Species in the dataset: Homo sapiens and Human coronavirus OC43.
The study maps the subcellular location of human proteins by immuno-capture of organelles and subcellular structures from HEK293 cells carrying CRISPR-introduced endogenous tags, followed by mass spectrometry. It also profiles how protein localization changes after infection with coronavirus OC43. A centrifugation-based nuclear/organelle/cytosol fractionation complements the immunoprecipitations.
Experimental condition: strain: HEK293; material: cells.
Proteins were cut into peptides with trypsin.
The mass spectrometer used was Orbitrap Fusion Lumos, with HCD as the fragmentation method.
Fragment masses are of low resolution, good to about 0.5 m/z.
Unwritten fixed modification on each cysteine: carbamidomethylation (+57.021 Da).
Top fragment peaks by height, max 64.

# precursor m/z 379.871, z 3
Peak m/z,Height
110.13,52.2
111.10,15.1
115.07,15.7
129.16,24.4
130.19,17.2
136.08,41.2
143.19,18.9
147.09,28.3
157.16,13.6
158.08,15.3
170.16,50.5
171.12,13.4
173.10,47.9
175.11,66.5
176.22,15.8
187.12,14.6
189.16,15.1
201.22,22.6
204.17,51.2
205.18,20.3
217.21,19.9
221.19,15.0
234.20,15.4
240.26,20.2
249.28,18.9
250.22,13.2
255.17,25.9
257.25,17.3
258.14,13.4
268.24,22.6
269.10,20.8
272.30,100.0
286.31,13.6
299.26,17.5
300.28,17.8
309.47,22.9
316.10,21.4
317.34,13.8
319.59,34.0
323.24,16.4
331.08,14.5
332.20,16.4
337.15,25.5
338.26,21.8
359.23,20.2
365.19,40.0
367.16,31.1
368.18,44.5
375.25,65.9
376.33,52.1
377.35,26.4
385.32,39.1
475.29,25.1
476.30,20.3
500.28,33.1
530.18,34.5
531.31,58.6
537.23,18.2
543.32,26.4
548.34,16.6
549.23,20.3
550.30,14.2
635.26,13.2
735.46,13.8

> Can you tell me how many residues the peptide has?
10 amino acid residues.

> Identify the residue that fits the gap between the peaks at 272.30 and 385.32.
The spacing comes out at 113.02. That corresponds to leucine or isoleucine (L/I), residue mass 113.08.

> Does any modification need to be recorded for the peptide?
No, none to report.

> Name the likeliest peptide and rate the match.
ERPPGTDIPR
Probability: 99%

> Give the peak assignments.
157.16  y1-H2O+
175.11  y1+
255.17  y2-NH3+
268.24  b2-H2O+
272.30  y2+
286.31  b2+
319.59  b6++
365.19  b3-H2O+
385.32  y3+
500.28  y4+
537.23  b5+

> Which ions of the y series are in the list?
y1, y2, y3 and y4.

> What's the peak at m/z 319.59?
m/z 319.59 is due to b6++, that is, the first 6 residues (ERPPGT), charge 2+.

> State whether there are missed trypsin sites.
No.

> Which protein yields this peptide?
Protein phosphatase 1 regulatory subunit 3E (PPP1R3E, Q9H7J1, Homo sapiens), residues 4 to 13.